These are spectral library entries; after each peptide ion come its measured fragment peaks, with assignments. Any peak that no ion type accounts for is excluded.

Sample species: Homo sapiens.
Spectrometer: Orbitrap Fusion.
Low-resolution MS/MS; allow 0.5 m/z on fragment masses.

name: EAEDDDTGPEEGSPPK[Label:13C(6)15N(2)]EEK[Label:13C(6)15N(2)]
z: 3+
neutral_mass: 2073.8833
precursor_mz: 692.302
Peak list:
* [173.09] 358 <a2>
* [183.04] 312 <b2-H2O>
* [201.13] 200 <b2>
* [266.13] 149 <y2-H2O>
* [284.12] 259 <y2>
* [312.14] 125 <b3-H2O>
* [372.23] 197 <y6++>
* [395.14] 113 <y3-H2O>
* [413.16] 170 <y3>
* [549.34] 91 <y4>
* [621.93] 545 <y11++>
* [646.34] 194 <y5>
* [650.46] 433 <y12++>
* [701.02] 260 <y13++>
* [725.41] 143 <y6-H2O>
* [743.41] 999 <y6>
* [744.41] 259 <y6 M+1>
* [758.53] 166 <y14++>
* [830.41] 183 <y7>
* [887.41] 473 <y8>
* [888.38] 247 <y8 M+1>
* [1016.45] 257 <y9>
* [1017.43] 155 <y9 M+1>
* [1145.56] 151 <y10>
* [1146.47] 91 <y10 M+1>
* [1242.60] 167 <y11>
* [1243.61] 88 <y11 M+1>
* [1299.54] 135 <y12>
Conf.: confident, 99%

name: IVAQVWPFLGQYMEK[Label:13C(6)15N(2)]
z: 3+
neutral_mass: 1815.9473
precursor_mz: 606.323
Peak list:
* [155.11] 129 <y1>
* [159.04] 999 <imm W>
* [185.17] 759 <a2>
* [213.17] 437 <b2>
* [266.12] 147 <b3-H2O or y2-H2O>
* [284.15] 254 <y2 or b3>
* [349.24] 407 <b6++>
* [412.22] 308 <b4>
* [413.21] 83 <b4 M+1>
* [415.22] 256 <y3>
* [483.32] 106 <a5>
* [511.30] 327 <b5>
* [560.68] 123 <y9++>
* [578.27] 319 <y4>
* [579.24] 89 <y4 M+1>
* [689.35] 109 <y5-NH3>
* [697.42] 240 <b6>
* [698.40] 123 <b6 M+1>
* [706.33] 182 <y5>
* [763.31] 903 <y6>
* [764.33] 343 <y6 M+1>
* [794.40] 100 <b7>
* [876.39] 638 <y7>
* [877.35] 277 <y7 M+1>
* [1023.46] 316 <y8>
* [1024.44] 163 <y8 M+1>
* [1120.50] 731 <y9>
* [1121.49] 410 <y9 M+1>
* [1306.62] 89 <y10>
Conf.: confident, 99%

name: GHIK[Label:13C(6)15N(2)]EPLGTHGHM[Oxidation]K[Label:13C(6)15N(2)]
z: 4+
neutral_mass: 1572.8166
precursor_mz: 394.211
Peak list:
* [137.12] 429 <y1-H2O>
* [155.06] 99 <y1>
* [167.11] 361 <a2>
* [195.09] 999 <b2>
* [281.06] 86 <b8+++>
* [285.18] 92 <y2-NH3>
* [290.13] 69 <b3-H2O>
* [302.20] 74 <y2>
* [308.11] 274 <b3>
* [439.25] 57 <y3>
* [496.33] 60 <y4>
* [555.33] 58 <b5-H2O>
* [840.36] 60 <b8>
Conf.: confident, 99%

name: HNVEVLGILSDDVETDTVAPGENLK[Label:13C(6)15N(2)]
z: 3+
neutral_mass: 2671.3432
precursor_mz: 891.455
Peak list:
* [252.13] 110 <b2>
* [351.21] 82 <b3>
* [375.26] 57 <b7++>
* [382.29] 150 <y3>
* [480.19] 140 <b4>
* [481.19] 57 <b4 M+1>
* [488.36] 68 <b9++>
* [494.26] 56 <y4-NH3>
* [511.31] 147 <y4>
* [512.27] 66 <y4 M+1>
* [568.35] 77 <y5>
* [579.29] 223 <b5>
* [580.25] 87 <b5 M+1>
* [665.40] 999 <y6>
* [666.38] 311 <y6 M+1>
* [692.41] 219 <b6>
* [693.35] 80 <b6 M+1>
* [718.37] 61 <y7-H2O>
* [736.39] 689 <y7>
* [737.41] 233 <y7 M+1>
* [749.38] 339 <b7>
* [750.38] 142 <b7 M+1>
* [834.46] 105 <a8>
* [835.45] 159 <y8>
* [836.43] 73 <y8 M+1>
* [845.38] 63 <b8-NH3>
* [862.46] 579 <b8>
* [863.46] 287 <b8 M+1>
* [936.48] 82 <y9>
* [937.47] 57 <y9 M+1>
* [975.53] 220 <b9>
* [976.53] 163 <b9 M+1>
* [1051.54] 100 <y10>
* [1052.53] 71 <y10 M+1>
* [1152.51] 130 <y11>
* [1153.52] 76 <y11 M+1>
* [1281.54] 80 <y12>
* [1282.55] 68 <y12 M+1>
* [1292.58] 181 <b12>
* [1293.56] 147 <b12 M+1>
* [1391.60] 98 <b13>
* [1392.58] 80 <b13 M+1>
* [1520.61] 81 <b14>
* [1521.57] 71 <b14 M+1>
Conf.: confident, 99%